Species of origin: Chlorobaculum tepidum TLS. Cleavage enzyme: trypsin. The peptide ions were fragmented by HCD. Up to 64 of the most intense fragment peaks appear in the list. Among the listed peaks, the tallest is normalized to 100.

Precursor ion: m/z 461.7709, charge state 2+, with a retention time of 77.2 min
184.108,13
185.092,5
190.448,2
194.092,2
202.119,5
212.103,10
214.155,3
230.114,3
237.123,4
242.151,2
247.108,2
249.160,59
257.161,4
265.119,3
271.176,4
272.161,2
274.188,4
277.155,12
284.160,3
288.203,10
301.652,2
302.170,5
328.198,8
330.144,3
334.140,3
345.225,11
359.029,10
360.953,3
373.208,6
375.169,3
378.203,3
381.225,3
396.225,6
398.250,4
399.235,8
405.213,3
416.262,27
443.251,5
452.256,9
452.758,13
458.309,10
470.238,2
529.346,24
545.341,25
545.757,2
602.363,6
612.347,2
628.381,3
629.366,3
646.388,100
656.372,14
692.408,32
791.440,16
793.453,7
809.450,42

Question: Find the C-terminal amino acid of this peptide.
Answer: R = arginine.

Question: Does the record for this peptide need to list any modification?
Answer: No reportable modification.

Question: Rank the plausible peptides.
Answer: IYTSIAVR (confidence 0.99)

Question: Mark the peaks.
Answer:
274.188 y(2)
345.225 y(3)
458.309 y(4)
545.341 y(5)
646.388 y(6)
809.450 y(7)
277.155 b(2)
378.203 b(3)
257.161 y(2)-NH3
328.198 y(3)-NH3
628.381 y(6)-H2O
629.366 y(6)-NH3
791.440 y(7)-H2O
396.225 y(7)-H2O++
249.160 a(2)
237.123 internal YT-CO
247.108 internal YT-H2O
265.119 internal YT
272.161 internal SIA
284.160 internal TSI-H2O
302.170 internal TSI
373.208 internal TSIA
Probable co-eluting peptide: QTYIQLR/2 at m/z 461.26, with b(2) 230.114, y(2) 288.203, y(3) 416.262, y(4) 529.346, y(5) 692.408, y(6) 793.453